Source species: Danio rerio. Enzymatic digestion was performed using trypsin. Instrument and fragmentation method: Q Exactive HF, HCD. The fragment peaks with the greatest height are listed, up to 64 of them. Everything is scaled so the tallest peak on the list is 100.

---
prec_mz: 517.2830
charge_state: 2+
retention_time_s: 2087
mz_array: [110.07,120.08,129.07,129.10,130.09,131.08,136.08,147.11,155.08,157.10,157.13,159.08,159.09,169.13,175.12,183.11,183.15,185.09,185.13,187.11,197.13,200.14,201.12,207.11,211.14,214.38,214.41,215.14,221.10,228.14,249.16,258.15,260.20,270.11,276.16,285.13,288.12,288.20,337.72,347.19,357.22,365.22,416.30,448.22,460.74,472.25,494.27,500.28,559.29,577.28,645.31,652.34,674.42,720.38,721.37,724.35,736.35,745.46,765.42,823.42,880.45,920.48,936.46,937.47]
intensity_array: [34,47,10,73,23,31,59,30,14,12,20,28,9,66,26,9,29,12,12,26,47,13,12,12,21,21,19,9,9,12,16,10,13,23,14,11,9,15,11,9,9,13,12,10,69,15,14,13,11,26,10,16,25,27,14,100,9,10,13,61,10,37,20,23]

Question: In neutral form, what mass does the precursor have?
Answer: 1032.551 Da, calculated as (m/z − 1.00728) × 2.

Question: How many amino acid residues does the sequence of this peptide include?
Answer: Residue count: 9.

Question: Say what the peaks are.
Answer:
  120.08 F immonium
  129.10 y1-H2O
  130.09 y1-NH3
  147.11 y1
  183.15 a2
  211.14 b2
  276.16 y2
  347.19 y3
  460.74 y8++
  577.28 y5
  724.35 y6
  823.42 y7
  920.48 y8

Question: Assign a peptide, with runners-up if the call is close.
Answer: LPVFTEAEK
Probability: 0.99

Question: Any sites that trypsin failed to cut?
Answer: It has none.

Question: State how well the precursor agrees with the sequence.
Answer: Theoretical m/z 517.2819; mass error +2.2 ppm.

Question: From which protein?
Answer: Lactase (LOC559107, F1Q8B5), residues 629 to 637 (other genes whose proteins hold it: 1).